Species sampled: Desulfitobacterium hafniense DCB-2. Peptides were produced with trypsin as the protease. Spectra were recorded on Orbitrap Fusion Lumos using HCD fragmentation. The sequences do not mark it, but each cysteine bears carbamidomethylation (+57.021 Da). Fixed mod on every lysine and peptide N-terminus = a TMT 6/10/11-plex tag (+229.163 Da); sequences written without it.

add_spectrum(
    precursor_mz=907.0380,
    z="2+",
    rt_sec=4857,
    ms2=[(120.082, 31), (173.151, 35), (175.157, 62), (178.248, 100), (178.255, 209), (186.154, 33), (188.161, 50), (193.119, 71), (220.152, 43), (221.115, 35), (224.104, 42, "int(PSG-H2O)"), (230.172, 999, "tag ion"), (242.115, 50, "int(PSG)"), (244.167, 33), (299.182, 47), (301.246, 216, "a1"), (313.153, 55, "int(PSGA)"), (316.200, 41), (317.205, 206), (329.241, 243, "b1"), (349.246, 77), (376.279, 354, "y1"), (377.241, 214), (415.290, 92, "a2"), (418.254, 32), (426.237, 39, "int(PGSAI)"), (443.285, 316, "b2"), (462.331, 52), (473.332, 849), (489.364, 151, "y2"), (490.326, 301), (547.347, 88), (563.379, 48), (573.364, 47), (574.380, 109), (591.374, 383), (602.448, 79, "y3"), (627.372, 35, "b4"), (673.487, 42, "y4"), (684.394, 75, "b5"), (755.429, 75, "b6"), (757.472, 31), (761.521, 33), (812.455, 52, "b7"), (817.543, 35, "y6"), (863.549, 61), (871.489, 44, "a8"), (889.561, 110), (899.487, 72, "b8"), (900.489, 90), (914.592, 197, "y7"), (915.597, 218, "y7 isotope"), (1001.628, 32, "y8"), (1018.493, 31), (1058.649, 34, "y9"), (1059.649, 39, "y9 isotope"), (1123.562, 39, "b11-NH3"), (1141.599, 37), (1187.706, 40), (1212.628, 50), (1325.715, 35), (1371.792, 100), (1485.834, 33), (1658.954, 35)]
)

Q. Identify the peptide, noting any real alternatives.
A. VNPSGAGSPGSAILK, 99%

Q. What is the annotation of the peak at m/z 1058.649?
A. m/z 1058.649 is assigned as y9, that is, the last 9 residues (GSPGSAILK), charge 1+.

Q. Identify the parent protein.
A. Uncharacterized protein (Dhaf_1570, B8FP95), residues 362 to 376.

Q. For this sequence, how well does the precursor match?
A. Referenced to the computed m/z of 907.0328, the error is +5.7 ppm.